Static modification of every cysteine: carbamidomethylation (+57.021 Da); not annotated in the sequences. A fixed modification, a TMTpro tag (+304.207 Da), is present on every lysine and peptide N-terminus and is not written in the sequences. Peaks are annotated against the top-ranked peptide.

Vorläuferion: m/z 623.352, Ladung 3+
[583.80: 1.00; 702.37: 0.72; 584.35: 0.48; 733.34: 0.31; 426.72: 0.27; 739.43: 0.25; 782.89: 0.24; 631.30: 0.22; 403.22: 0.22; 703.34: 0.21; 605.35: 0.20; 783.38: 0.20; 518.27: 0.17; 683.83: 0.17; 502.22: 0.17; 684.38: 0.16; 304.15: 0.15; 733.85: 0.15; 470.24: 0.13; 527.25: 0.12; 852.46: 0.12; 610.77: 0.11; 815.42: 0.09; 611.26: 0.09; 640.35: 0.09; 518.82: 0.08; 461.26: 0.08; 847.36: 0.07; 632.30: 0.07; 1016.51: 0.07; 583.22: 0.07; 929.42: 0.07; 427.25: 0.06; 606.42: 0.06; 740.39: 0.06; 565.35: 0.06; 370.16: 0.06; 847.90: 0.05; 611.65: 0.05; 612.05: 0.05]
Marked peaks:
304.15,y2
370.16,b4^2
403.22,y3
426.72,b5^2
470.24,b6^2
502.22,y4
518.27,b7-H2O^2
527.25,b7^2
565.35,y10^2
583.80,b8^2
631.30,y5
632.30,y5+i
640.35,b3
683.83,b10^2
702.37,y6
703.34,y6+i
733.34,b11^2
739.43,b4
740.39,b4+i
782.89,b12^2
815.42,y7
847.36,b13^2
852.46,b5
929.42,y8
1016.51,y9
Assignment: STFVLSNLAEVVER (0.99)
Chemical formula: C77[13C]7H139N19[15N]2O26; Theoretical neutral mass: 1867.0376 Da; Intensity explained: 73%; Cleavages seen: 11 of 13; Protein match: F-box only protein 22 (FBXO22, Q8NEZ5); Organism: Homo sapiens; Precursor neutral mass: 1867.034 Da; Residues whose order the peaks leave open: S1-F3

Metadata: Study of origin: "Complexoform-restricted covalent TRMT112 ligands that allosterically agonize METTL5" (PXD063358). Species: Homo sapiens. The sample: strain: Ramos; material: cells; extract: streptavidin enrichment of probe-labelled proteins (protein-directed ABPP); method: TMT multiplex, MS3, Orbitrap; multiplexed conditions: DMSO or competitors FWG-1A, FWG-1B, FWG-2A, FWG-2B (50 µM, 3 h) followed by alkyne probes FWG-3A, FWG-3B, FWG-4A, FWG-4B (10 µM, 1 h); fraction: 08. The peptides come from proteins digested with trypsin. Acquired with CID fragmentation. Fragment m/z values are accurate only to about 0.5.